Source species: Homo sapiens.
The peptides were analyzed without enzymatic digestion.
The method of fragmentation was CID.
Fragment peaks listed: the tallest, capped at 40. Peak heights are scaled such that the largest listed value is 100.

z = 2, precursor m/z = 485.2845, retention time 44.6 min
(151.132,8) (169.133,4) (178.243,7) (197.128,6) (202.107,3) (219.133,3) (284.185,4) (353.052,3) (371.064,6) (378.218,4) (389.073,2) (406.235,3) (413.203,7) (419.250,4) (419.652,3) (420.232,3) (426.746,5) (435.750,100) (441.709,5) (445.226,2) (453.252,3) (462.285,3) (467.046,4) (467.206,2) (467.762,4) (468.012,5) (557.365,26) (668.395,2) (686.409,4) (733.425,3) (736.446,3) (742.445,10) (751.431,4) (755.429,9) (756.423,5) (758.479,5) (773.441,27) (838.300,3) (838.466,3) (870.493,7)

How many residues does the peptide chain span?
9 amino acid residues.

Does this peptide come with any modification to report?
Nope.

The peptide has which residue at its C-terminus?
Leucine or isoleucine (L/I).

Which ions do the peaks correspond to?
219.133 y2 | 557.365 y5 | 686.409 y6 | 773.441 y7 | 870.493 y8 | 435.750 y8^2+ | 197.128 b2 | 413.203 b4 | 751.431 b7 | 838.466 b8 | 668.395 y6-H2O | 755.429 y7-H2O | 378.218 y7-H2O^2+ | 426.746 y8-H2O^2+ | 733.425 b7-H2O | 169.133 a2

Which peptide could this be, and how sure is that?
VPSEPKLSL
Confidence in the match: very high